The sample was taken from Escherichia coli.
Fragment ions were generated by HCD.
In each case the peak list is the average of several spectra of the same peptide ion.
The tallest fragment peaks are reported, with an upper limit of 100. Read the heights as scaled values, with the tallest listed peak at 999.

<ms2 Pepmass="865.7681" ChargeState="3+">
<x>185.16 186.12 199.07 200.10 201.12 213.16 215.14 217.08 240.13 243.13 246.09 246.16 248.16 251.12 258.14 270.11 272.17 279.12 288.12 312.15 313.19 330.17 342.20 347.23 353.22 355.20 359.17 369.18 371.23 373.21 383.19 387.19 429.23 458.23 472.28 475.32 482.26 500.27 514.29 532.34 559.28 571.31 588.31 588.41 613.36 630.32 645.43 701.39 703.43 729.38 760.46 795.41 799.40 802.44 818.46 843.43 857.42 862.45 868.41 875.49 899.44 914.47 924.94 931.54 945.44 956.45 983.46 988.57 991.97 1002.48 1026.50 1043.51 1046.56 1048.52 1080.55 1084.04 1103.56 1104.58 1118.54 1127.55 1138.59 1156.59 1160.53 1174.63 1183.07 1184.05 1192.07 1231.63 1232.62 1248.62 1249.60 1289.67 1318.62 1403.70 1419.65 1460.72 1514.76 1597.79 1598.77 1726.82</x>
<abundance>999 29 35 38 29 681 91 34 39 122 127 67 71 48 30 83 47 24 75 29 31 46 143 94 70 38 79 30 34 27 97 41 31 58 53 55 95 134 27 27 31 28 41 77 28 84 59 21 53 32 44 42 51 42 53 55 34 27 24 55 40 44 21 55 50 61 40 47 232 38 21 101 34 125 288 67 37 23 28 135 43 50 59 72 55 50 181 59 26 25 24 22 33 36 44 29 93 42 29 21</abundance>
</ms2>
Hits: {"VLESAIANAEH[Carbamidomethyl]NDGADIDDLKVTK": "75%", "VLESAIANAEHNDGADIDDLK[Carbamidomethyl]VTK": "5%", "VLESAIANAEHNDGAD[Carbamidomethyl]IDDLKVTK": "5%"}
Same sequence; the site is what is uncertain.
Protein: Large ribosomal subunit protein uL22 (rplV, P61175)
Position in protein: 50-73
Organism: Escherichia coli
Marked peaks under the best match: y2 248.16, y3 347.23, y4 475.32, y5 588.41, y6 703.43, y7 818.46, y8 931.54, y9 1046.56, y11 1174.63, y12 1289.67, y13 1403.70, y14 1597.79, y14++ 799.40, y15 1726.82, y16++ 899.44, y17++ 956.45, y18++ 991.97, y19++ 1048.52, y20++ 1084.04, y21++ 1127.55, y22++ 1192.07, y23++ 1248.62, b2 213.16, b3 342.20, b4 429.23, b5 500.27, b6 613.36, y18-NH3++ 983.46, y21-H2O++ 1118.54, y22-H2O++ 1183.07, b5-H2O 482.26, a2 185.16, a5 472.28, int(ES-H2O) 199.07, int(VT) 201.12, int(LE-CO) 215.14, int(ES) 217.08, int(LE) 243.13, int(ESA-H2O) 270.11, int(ESA) 288.12, int(LES-H2O) 312.15, int(LES) 330.17, y14 M+1 1598.77